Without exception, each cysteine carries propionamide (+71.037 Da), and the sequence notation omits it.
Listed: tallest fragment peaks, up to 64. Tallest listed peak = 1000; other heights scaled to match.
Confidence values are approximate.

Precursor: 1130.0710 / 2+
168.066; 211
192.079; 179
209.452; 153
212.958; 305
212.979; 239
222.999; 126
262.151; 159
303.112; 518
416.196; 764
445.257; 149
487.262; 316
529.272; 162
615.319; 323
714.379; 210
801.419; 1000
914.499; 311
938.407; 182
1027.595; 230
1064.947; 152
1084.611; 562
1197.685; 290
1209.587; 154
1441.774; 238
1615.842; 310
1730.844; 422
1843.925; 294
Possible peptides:
1. CQLIDSSEDLGLISVQGPASR (prob. 99%)
Elemental formula: C94H159N27O35S
Calculated monoisotopic mass: 2258.1213 Da
Precursor error: +2.7 ppm
Share of listed intensity explained: 77%
Bonds covered: 14 of 20
Species: Bos taurus
Residues the ladder does not order: C1-Q2, E8-D9, G17-A19, S20-R21
Fragment assignments: 262.151 -> y2, 487.262 -> y5, 615.319 -> y6, 714.379 -> y7, 801.419 -> y8, 914.499 -> y9, 1027.595 -> y10, 1084.611 -> y11, 1197.685 -> y12, 1441.774 -> y14, 1615.842 -> y16, 1730.844 -> y17, 1843.925 -> y18, 303.112 -> b2, 416.196 -> b3, 529.272 -> b4

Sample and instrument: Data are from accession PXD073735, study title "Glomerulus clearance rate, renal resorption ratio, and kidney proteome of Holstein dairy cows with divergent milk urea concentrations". The biological source of the sample is Bos taurus. The peptides come from proteins digested with trypsin. Source instrument: Q Exactive HF.